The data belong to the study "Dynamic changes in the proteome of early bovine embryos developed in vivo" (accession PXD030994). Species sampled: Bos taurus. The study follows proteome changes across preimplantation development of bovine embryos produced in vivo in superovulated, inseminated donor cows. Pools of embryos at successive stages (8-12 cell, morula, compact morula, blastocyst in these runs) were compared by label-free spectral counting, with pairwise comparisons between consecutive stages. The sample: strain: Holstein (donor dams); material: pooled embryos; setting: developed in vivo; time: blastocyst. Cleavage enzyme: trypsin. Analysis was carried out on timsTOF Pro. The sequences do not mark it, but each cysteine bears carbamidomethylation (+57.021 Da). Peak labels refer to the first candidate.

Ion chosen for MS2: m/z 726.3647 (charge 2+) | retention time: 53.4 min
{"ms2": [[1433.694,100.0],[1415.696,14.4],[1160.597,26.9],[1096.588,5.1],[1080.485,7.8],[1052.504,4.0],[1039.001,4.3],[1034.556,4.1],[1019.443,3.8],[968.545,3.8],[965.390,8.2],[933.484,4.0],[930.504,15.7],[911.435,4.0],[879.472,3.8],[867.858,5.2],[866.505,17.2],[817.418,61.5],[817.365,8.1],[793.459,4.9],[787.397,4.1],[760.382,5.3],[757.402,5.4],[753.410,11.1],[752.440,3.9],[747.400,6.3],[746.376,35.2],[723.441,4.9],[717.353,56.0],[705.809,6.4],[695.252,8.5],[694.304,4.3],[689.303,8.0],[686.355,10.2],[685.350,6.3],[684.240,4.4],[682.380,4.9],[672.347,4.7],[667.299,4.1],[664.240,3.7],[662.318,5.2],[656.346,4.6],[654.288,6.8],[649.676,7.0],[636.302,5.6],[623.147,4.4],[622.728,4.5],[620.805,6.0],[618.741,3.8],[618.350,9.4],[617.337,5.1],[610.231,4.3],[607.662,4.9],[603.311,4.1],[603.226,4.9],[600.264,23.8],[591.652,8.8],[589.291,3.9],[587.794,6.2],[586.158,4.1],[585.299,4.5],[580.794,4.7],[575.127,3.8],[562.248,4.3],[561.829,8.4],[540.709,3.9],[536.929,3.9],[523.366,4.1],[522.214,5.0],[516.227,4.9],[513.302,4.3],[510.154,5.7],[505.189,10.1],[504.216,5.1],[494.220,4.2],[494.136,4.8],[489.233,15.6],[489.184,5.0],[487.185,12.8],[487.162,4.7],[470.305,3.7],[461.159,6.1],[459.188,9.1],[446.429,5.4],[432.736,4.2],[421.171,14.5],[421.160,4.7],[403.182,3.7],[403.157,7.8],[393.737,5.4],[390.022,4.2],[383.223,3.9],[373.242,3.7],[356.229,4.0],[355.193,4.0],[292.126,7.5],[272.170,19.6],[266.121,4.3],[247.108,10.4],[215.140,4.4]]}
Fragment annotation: 272.17: y2, 292.13: b2, 403.16: b3-H2O, 421.17: b3, 470.31: y4, 494.22: a4, 504.22: b4-H2O, 505.19: b4-NH3, 522.21: b4, 580.79: y10²⁺, 617.34: y5, 662.32: y11²⁺, 682.38: y6-CH4SO, 689.30: b6-NH3, 717.35: precursor-H2O²⁺, 746.38: y6, 817.37: b7-H2O, 817.42: y7, 866.51: y8-CH4SO, 930.50: y8, 965.39: b8-NH3, 1096.59: y10-CH4SO, 1160.60: y10
Top hit: QYETLAEM(+15.99)VVPR
Assignment confidence: 99%
Lower-ranked matches: none
PTMs: oxidation on M8 | Calculated monoisotopic mass: 1450.7126 Da | Share of listed intensity explained: 38% | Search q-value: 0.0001 | Source protein: V-type proton ATPase subunit C 1 (ATP6V1C1, P21282) | Protein positions: 200-211 | Species: Bos taurus | Neutral mass: 1450.715 Da | Residues the ladder does not order: P11-R12